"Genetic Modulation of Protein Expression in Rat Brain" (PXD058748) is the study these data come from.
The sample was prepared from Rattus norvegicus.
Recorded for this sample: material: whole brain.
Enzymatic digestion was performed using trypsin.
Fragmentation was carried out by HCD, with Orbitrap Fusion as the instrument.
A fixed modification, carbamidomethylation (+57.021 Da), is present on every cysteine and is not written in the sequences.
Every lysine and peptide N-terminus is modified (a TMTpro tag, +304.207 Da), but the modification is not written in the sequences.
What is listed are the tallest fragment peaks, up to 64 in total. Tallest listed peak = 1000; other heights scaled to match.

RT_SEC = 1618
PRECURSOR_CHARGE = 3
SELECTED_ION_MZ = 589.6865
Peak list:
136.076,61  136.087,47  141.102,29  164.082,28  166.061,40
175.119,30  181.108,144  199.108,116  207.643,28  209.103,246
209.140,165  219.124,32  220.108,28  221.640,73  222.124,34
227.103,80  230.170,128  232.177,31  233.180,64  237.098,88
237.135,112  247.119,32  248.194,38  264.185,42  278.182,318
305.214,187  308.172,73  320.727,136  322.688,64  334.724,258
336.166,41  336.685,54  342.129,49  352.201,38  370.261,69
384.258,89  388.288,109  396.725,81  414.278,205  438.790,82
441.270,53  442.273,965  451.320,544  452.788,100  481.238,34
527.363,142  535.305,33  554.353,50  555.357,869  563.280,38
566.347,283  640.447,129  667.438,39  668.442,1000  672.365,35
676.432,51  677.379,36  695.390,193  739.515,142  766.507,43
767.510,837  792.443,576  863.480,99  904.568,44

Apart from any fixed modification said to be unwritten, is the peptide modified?
No reportable modification.

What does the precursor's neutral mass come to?
That works out to 1766.038 Da: (m/z − 1.00728) × 3.

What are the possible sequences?
1. HLLVHAPEDK [0.99]

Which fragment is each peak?
181.11: internal HA-CO
199.11: internal PE-CO
209.10: internal HA
209.14: internal VH-CO
221.64: b1++
227.10: internal PE
237.14: internal VH
278.18: b2++
305.21: intact tag
308.17: internal VHA
334.72: b3++
342.13: internal PED
384.26: b4++
396.73: y4++
414.28: a1
442.27: b1
451.32: y1
452.79: b5++
527.36: a2
555.36: b2
566.35: y2
640.45: a3
668.44: b3
677.38: y3-H2O
695.39: y3
739.52: a4
767.51: b4
792.44: y4
863.48: y5
904.57: b5

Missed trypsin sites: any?
No.

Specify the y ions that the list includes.
y1, y2, y3, y4 and y5.

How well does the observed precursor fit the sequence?
m/z calculated: 589.6851. Resulting error: +2.3 ppm.

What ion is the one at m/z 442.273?
Peak at m/z 442.273, assigned b1: the first residue (H), charge 1+.